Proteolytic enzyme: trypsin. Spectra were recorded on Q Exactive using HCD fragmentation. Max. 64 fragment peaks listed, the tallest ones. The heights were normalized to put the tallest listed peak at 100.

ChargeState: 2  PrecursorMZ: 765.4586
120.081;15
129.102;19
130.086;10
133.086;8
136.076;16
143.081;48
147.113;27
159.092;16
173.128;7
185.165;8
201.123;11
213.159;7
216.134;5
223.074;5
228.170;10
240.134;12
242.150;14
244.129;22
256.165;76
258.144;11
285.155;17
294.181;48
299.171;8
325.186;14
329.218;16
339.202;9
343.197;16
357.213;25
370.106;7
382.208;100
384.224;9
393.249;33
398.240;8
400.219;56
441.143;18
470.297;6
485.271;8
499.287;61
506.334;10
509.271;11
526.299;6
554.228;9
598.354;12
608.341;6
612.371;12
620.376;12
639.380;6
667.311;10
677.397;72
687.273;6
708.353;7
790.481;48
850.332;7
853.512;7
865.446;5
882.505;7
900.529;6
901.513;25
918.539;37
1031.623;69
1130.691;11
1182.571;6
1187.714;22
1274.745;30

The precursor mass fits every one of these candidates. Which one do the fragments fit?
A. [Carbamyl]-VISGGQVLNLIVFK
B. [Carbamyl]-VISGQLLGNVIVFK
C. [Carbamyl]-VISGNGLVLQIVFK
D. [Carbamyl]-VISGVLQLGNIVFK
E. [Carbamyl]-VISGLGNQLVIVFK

Option D. Matched ions (b and y): 11 for A, 11 for B, 11 for C, 19 for D and 11 for E.

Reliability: highly likely, 90%
Peak identities:
* 120.081 = imm. F
* 129.102 = y1-H2O
* 130.086 = y1-NH3
* 143.081 = b1
* 147.113 = y1
* 173.128 = int IS-CO
* 185.165 = int VL-CO
* 201.123 = int IS
* 213.159 = int VL
* 228.170 = a2
* 240.134 = int ISG-H2O
* 242.150 = int LQ
* 244.129 = int SGV
* 256.165 = b2
* 258.144 = int ISG
* 285.155 = int LGN
* 294.181 = y2
* 299.171 = int QLG
* 325.186 = b3-H2O
* 343.197 = b3
* 357.213 = int ISGV
* 382.208 = b4-H2O
* 384.224 = int GNIV
* 393.249 = y3
* 398.240 = int GVLQ
* 400.219 = b4
* 499.287 = b5
* 506.334 = y4
* 612.371 = b6
* 620.376 = y5
* 677.397 = y6
* 790.481 = y7
* 853.512 = b8
* 901.513 = y8-NH3
* 918.539 = y8
* 1031.623 = y9
* 1130.691 = y10
* 1187.714 = y11
* 1274.745 = y12